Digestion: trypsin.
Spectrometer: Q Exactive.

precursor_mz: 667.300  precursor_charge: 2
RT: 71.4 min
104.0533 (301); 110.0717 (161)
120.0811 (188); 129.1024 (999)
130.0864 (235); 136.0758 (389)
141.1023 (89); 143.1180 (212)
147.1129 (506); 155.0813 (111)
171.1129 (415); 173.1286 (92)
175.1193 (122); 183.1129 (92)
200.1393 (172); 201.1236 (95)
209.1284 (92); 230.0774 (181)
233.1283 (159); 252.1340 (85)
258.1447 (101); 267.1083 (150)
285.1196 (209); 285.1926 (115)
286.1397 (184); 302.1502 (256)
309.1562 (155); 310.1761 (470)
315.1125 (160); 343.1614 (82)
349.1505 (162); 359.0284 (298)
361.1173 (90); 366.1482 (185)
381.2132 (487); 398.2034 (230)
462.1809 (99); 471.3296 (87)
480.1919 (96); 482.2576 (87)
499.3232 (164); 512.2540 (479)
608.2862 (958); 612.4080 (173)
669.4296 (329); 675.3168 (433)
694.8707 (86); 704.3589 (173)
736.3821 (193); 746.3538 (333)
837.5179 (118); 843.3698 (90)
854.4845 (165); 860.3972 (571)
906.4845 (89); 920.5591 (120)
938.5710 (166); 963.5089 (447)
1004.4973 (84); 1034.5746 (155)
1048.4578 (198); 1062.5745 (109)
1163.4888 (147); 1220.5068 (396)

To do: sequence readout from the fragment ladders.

Since the precursor at m/z 667.300 has charge 2+, its neutral mass is 1332.585 Da.

y series (read from the C-terminus; start 19.018, water plus a proton):
y1 147.1129: +128.0951 = K
y2 310.1761: +163.0632 = Y
y3 381.2132: +71.0371 = A
y4 512.2540: +131.0408 = M
y5 675.3168: +163.0628 = Y
y6 746.3538: +71.0370 = A
y7 860.3972: +114.0434 = N
y9 1048.4578: +188.0606 = a gap that could be G + M, or S + T
y10 1163.4888: +115.0310 = D
y11 1220.5068: +57.0180 = G
From the last y ion up to MH+: 113.09 = L/I

b series read N-terminus first; origin at a proton (1.007):
b2 171.1129: +170.1056 = a gap that could be A + V, or G + L/I
b3 286.1397: +115.0268 = D
b4 343.1614: +57.0217 = G

b 343.1614 plus y 860.3972 differs from the neutral mass plus two protons by 131.04 = M

The assignment is IGDGMNAYMAYK, and calculation gives its mass as 1332.584 Da. Telling L from I takes more than these masses.

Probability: 0.99
Assigned peaks: 147.11: y1, 310.18: y2, 381.21: y3, 512.25: y4, 675.32: y5, 746.35: y6, 860.40: y7, 1048.46: y9, 1163.49: y10, 1220.51: y11, 171.11: b2, 286.14: b3, 343.16: b4, 129.10: y1-H2O, 130.09: y1-NH3, 843.37: y7-NH3, 143.12: a2, 258.14: a3, 230.08: internal-GDG, 349.15: internal-NAY, 361.12: internal-GDGM, 366.15: internal-AYM, 480.19: internal-MNAY, 104.05: immonium M, 136.08: immonium Y